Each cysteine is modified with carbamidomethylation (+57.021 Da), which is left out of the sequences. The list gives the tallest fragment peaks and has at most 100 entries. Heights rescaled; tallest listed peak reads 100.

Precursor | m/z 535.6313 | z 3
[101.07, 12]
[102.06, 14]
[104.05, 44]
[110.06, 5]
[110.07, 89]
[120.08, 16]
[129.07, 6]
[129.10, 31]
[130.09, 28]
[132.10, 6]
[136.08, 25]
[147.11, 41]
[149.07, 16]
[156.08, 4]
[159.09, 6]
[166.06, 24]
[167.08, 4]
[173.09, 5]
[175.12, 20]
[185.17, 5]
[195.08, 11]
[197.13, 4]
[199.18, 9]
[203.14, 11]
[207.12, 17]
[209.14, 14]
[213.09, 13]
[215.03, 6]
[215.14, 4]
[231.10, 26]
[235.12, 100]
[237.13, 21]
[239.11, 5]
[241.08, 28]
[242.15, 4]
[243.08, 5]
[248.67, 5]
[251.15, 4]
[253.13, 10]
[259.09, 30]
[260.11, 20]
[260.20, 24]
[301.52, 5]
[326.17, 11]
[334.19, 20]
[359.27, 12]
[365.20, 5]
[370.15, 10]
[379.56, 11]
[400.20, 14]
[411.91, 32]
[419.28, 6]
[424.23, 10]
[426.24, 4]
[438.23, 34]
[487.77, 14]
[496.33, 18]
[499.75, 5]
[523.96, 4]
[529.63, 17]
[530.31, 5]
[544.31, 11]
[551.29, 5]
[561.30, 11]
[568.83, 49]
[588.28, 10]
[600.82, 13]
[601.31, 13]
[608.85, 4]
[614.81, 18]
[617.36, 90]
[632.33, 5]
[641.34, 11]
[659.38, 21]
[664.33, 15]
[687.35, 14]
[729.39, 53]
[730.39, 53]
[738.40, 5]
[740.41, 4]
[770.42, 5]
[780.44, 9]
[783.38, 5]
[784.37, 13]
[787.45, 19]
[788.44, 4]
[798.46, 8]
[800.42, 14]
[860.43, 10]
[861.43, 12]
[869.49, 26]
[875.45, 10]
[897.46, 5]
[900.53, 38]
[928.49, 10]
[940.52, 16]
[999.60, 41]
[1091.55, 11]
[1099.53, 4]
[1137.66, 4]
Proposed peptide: EEIPHVLQYHVLK
Estimated probability: 99%
PTMs: none
Formula: C75H117N19O20
Calculated mass: 1603.8722 Da
Mass error: -0.1 ppm
Intensity explained: 58%
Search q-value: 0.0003
Protein match: URB1 ribosome biosis homolog (URB1, A0A8V0Y8Q5)
Protein positions: 602-614
Order not shown by the fragments: none
Annotated peaks: y1 at 147.11 | y2 at 260.20 | y3 at 359.27 | y4 at 496.33 | y4^2+ at 248.67 | y5 at 659.38 | y6 at 787.45 | y7 at 900.53 | y8 at 999.60 | y9^2+ at 568.83 | y10^2+ at 617.36 | y10^3+ at 411.91 | b2 at 259.09 | y1-18 at 129.10 | y1-17 at 130.09 | y6-17 at 770.42 | y10-17^2+ at 608.85 | b2-18 at 241.08 | b5-18 at 588.28 | b6-18 at 687.35 | b7-18 at 800.42 | b8-18 at 928.49 | b9-18 at 1091.55 | b10-18^2+ at 614.81 | a1 at 102.06 | a2 at 231.10 | precursor-18^3+ at 529.63 | internal PH-28 at 207.12 | internal HV-28 at 209.14 | internal PH at 235.12 | internal HV at 237.13 | internal LQ at 242.15 | internal PHV at 334.19 | internal YHV at 400.20 | internal PHVLQY at 738.40 | immonium Q at 101.07 | immonium H at 110.07 | immonium Y at 136.08
Another precursor seems to contribute: MQIMTHMPAAISDR (3+, m/z 534.59): y1 at 175.12 | b2 at 260.11 | y5 at 561.30 | y6 at 632.33 | y7 at 729.39 | y8 at 860.43

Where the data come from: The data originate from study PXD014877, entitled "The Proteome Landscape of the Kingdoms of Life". The sample: organism: Gallus gallus; fraction: high-pH fraction 7. Peptides were produced with trypsin as the protease. The spectra come from Q Exactive, and fragmentation was by HCD.